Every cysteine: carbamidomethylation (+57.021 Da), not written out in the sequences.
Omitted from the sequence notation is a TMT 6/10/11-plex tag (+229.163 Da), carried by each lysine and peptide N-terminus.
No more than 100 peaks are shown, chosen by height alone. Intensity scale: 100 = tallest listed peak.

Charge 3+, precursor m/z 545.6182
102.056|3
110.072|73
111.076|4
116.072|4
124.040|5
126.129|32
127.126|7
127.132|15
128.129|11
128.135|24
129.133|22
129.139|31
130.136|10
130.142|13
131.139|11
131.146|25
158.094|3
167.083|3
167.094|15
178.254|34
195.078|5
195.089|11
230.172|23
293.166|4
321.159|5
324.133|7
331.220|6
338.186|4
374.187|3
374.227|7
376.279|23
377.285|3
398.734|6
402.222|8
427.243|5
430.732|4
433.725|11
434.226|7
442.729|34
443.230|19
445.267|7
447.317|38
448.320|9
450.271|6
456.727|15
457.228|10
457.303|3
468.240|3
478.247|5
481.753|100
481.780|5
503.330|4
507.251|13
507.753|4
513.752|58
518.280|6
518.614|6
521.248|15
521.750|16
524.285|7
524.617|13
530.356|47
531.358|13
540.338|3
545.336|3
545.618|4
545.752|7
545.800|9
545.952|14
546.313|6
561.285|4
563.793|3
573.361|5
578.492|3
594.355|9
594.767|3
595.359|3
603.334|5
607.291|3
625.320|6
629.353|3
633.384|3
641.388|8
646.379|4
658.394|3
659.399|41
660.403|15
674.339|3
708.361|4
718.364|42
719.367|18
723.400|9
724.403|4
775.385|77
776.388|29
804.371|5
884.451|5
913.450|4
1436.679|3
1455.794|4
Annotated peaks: 376.28 (y1 +K) | 447.32 (y2 +A) | 594.36 (y3 +M[Oxidation]) | 723.40 (y4 +E) | 430.73 (y5++ +H) | 331.22 (b1 +T) | 445.27 (b2 +N) | 603.33 (b4 +TG) | 718.36 (b5 +D) | 775.39 (b6 +G) | 456.73 (b7++ +H) | 521.25 (b8++ +E) | 594.77 (b9++ +M[Oxidation]) | 530.36 (y3-CH4SO) | 659.40 (y4-CH4SO) | 398.73 (y5-CH4SO++) | 524.29 (parent-CH4SO+++) | 545.62 (parent+++) | 324.13 (GHE internal) | 102.06 (E immonium) | 110.07 (H immonium) | 230.17 (whole tag) | 126.13 (tag reporter) | 127.13 (tag reporter) | 127.13 (tag reporter) | 128.13 (tag reporter) | 128.14 (tag reporter) | 129.13 (tag reporter) | 129.14 (tag reporter) | 130.14 (tag reporter) | 130.14 (tag reporter) | 131.14 (tag reporter) | 131.15 (tag reporter) | 111.08 (H immonium isotope) | 377.29 (y1 isotope) | 448.32 (y2 isotope) | 457.23 (b7++ isotope) | 521.75 (b8++ isotope) | 524.62 (parent-CH4SO+++ isotope) | 531.36 (y3-CH4SO isotope) | 595.36 (y3 isotope) | 660.40 (y4-CH4SO isotope) | 719.37 (b5 isotope) | 724.40 (y4 isotope) | 776.39 (b6 isotope)
Match: TNTGDGHEM[Oxidation]AK
Chance of being right: 99%
Calculated monoisotopic mass: 1633.8136 Da | Precursor mass error: +11.7 ppm | Cleavages seen: 9 of 10 | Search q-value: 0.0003 | Protein's organism: Desulfitobacterium hafniense | Observed mass: 1633.833 Da | Stretches of unproven order: T3-G4

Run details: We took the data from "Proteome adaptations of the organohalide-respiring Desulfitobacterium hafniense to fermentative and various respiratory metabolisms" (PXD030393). In terms of species, the sample is from Desulfitobacterium hafniense DCB-2. Experimental condition: strain: DCB-2; material: cells; extract: OFF-Gel peptide fraction; fraction: 05. Proteolysis was carried out with trypsin. Spectra were acquired by HCD fragmentation; the instrument was Orbitrap Fusion Lumos.